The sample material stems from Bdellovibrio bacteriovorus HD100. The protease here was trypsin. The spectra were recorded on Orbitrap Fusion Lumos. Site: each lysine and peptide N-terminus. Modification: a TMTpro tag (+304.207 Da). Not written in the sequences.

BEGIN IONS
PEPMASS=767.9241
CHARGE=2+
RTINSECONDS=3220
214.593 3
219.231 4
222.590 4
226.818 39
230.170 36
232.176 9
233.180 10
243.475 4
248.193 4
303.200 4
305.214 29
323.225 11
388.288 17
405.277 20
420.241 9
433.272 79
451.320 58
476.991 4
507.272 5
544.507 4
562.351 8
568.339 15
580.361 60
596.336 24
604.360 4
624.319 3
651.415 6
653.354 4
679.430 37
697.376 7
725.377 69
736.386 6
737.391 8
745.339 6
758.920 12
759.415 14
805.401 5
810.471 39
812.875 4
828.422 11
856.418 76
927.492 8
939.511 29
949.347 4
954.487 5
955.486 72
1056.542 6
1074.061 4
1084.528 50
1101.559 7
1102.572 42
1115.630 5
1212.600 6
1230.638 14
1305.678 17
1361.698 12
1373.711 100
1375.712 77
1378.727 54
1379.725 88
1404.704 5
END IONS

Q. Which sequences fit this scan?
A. QYEMVEK (prob. 99%)

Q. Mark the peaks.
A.
  451.320 y1
  580.361 y2
  679.430 y3
  810.471 y4
  939.511 y5
  1102.572 y6
  433.272 b1
  596.336 b2
  725.377 b3
  856.418 b4
  955.486 b5
  1084.528 b6
  562.351 y2-H2O
  405.277 a1
  568.339 a2
  697.376 a3
  828.422 a4
  927.492 a5
  758.920 precursor-H2O^2
  759.415 precursor-NH3^2
  305.214 intact tag

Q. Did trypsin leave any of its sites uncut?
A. No site was missed.

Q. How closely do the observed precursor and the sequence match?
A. theoretical_mz=767.9252; error=-1.4 ppm.

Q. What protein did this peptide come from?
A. Adventurous gliding motility protein U (agmU, Q6MMZ1), residues 1020 to 1026.